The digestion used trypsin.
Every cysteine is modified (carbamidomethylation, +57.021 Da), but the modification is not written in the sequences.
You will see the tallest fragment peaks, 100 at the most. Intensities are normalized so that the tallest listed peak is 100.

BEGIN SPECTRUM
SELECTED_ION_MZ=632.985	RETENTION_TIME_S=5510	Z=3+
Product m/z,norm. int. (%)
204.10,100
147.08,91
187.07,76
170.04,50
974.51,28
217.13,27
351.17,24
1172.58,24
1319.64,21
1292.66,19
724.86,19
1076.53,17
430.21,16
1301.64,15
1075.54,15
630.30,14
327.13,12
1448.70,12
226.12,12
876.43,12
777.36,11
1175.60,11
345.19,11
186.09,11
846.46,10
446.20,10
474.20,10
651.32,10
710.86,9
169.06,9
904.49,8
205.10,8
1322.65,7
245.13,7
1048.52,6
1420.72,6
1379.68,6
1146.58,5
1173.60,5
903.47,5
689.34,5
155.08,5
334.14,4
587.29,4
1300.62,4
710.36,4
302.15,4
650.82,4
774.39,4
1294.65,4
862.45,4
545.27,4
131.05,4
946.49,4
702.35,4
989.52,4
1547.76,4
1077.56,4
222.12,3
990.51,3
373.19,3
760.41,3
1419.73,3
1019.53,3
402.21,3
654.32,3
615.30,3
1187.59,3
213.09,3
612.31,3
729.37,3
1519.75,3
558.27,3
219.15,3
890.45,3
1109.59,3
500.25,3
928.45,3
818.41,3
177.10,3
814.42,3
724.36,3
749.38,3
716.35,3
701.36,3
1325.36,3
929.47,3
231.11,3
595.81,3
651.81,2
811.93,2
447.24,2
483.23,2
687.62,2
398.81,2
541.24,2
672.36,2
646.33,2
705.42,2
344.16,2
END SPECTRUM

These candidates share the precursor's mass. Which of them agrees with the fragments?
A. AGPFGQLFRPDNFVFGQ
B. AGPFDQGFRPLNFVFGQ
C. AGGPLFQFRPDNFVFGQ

Best fit: A
For the b and y ions, the match counts are 12 for A, 8 for B and 9 for C.

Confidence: secure
Interpreted peaks:
m/z 147.08: y1
m/z 204.10: y2
m/z 351.17: y3
m/z 226.12: b3
m/z 373.19: b4
m/z 430.21: b5
m/z 558.27: b6
m/z 818.41: b8
m/z 974.51: b9
m/z 1300.62: b12
m/z 650.82: b12^2
m/z 724.36: b13^2
m/z 186.09: y2-18
m/z 187.07: y2-17
m/z 334.14: y3-17
m/z 1322.65: y11-17
m/z 876.43: y15-17^2
m/z 541.24: b6-17
m/z 654.32: b7-17
m/z 345.19: a4
m/z 402.21: a5
m/z 155.08: internal-GP
m/z 177.10: internal-FG-28
m/z 205.10: internal-FG
m/z 213.09: internal-PD
m/z 217.13: internal-PF-28
m/z 245.13: internal-PF
m/z 302.15: internal-GPF
m/z 327.13: internal-PDN
m/z 474.20: internal-PDNF
m/z 483.23: internal-RPDN